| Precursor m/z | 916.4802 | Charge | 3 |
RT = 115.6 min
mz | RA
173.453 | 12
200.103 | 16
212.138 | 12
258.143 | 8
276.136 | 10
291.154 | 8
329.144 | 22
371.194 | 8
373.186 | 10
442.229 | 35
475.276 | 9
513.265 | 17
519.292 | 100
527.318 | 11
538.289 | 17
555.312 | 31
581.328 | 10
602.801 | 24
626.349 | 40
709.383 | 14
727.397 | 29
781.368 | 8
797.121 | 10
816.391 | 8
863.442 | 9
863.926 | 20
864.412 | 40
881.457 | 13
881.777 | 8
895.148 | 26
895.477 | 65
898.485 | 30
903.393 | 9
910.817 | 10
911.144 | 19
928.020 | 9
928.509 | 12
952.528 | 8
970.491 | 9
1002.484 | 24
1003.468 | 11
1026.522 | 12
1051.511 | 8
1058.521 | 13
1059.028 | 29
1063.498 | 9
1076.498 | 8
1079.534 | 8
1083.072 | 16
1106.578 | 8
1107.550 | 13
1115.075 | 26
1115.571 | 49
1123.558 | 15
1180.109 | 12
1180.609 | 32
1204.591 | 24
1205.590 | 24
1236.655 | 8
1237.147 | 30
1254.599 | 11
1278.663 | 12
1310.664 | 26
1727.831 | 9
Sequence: KM[+15.9949]ILSDTVEQREEALNELIPFQK (90%)
Modified residues: oxidation on M2 | Precursor mass error: -0.9 ppm | Cleavages seen: 6 of 22 | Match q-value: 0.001 | Source protein: Pyruvate, phosphate dikinase (ppdK, C0CX47) | Protein's organism: [Clostridium] asparagiforme | Order not shown by the fragments: K1-M2, S5-L18, P20-F21, Q22-K23
Assignments: b2-CH4SO (212.138), y2-NH3 (258.143), b2 (276.136), int. PFQ (373.186), y4 (519.292), precursor-CH4SO^3 (895.148), precursor-CH4SO^3 isotope (895.477), precursor-NH3^3 (910.817), precursor-NH3^3 isotope (911.144), b18^2 (1058.521), b18^2 isotope (1059.028), b19-NH3^2 (1106.578), b19^2 (1115.075), b19^2 isotope (1115.571), y19^2 (1123.558), y20^2 (1180.109), y20^2 isotope (1180.609), y21^2 (1236.655), b21^2 (1237.147)

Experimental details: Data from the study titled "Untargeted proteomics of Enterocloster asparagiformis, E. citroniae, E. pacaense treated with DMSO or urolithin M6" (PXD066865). Anaerobic cultures treated 4 h with 50 µM urolithin M6 or DMSO; cells pelleted, PBS-washed, sonicated in Tris/NaCl lysis buffer with protease inhibitors; soluble proteins analysed by untargeted LC-MS/MS on an Orbitrap Fusion. Cleaved with trypsin. Tandem mass spectra were obtained on Orbitrap Fusion.